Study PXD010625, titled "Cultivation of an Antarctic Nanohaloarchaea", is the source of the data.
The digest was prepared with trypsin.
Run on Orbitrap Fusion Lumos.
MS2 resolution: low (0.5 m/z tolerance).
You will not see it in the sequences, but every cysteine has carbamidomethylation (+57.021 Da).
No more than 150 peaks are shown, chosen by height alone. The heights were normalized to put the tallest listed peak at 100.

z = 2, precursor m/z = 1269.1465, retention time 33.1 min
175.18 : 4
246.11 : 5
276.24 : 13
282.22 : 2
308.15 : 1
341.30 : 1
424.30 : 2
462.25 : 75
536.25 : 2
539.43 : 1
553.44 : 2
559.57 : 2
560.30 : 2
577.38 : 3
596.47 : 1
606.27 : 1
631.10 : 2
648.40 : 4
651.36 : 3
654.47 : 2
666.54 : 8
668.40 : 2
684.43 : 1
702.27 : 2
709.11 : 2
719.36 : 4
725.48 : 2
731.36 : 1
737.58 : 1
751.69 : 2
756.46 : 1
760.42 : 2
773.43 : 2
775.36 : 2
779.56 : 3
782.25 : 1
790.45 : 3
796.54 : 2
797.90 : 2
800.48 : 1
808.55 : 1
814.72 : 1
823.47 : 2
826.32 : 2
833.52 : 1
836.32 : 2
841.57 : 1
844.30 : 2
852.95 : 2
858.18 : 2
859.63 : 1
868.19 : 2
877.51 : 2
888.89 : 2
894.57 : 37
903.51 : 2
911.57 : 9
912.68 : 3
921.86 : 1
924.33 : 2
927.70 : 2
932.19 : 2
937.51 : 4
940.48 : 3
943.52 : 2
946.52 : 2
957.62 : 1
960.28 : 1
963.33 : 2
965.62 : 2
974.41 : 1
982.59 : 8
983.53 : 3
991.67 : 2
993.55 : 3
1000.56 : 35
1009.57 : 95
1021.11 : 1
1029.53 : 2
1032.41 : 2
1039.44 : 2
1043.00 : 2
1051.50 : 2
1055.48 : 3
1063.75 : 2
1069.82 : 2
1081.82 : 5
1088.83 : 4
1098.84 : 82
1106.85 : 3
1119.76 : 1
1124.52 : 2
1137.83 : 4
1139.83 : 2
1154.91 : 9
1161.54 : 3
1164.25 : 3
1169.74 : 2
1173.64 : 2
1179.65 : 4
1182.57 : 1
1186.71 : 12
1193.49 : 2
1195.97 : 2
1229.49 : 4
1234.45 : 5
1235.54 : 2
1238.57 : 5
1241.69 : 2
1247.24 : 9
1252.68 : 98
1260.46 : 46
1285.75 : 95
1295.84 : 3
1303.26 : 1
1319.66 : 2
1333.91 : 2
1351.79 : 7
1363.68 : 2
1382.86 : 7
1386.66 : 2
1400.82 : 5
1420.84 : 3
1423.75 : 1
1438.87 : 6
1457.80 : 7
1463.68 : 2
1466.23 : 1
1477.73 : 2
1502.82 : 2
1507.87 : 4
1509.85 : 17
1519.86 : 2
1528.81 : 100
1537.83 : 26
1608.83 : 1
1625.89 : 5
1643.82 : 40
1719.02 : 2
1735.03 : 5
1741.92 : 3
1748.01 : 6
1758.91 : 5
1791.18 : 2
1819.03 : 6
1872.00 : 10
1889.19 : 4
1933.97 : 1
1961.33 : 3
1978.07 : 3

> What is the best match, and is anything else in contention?
LVEPARLDDAGDVSVPLAAADGETR
Probability correct: 99%
Could also be: -

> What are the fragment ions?
1528.81: y(16); 1252.68: b(12); 1009.57: b(9); 1285.75: y(13); 1098.84: y(22)++; 462.25: y(4); 1260.46: prec-H2O++; 1643.82: y(17); 894.57: b(8); 1000.56: y(10); 1537.83: b(15); 1509.85: a(15); 276.24: y(2); 1186.71: y(12); 1872.00: y(19); 982.59: y(10)-H2O; 666.54: b(6); 1457.80: y(15); 1351.79: b(13); 1382.86: y(14)-H2O; 1819.03: b(18); 1438.87: b(14); 1748.01: b(17); 1758.91: y(18); 1625.89: y(17)-H2O; 1400.82: y(14); 719.36: y(7); 175.18: y(1); 1741.92: y(18)-NH3; 577.38: y(5); 790.45: y(8); 1420.84: b(14)-H2O; 779.56: b(7); 1519.86: b(15)-H2O; 877.51: b(8)-NH3; 903.51: y(9); 560.30: y(5)-NH3; 991.67: b(9)-H2O; 751.69: a(7)

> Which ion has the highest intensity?
The annotation at m/z 1528.81 is y(16), which stands for the last 16 residues (AGDVSVPLAAADGETR), charge 1+.

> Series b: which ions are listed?
b6, b7, b8, b9, b12, b13, b14, b15, b17 and b18.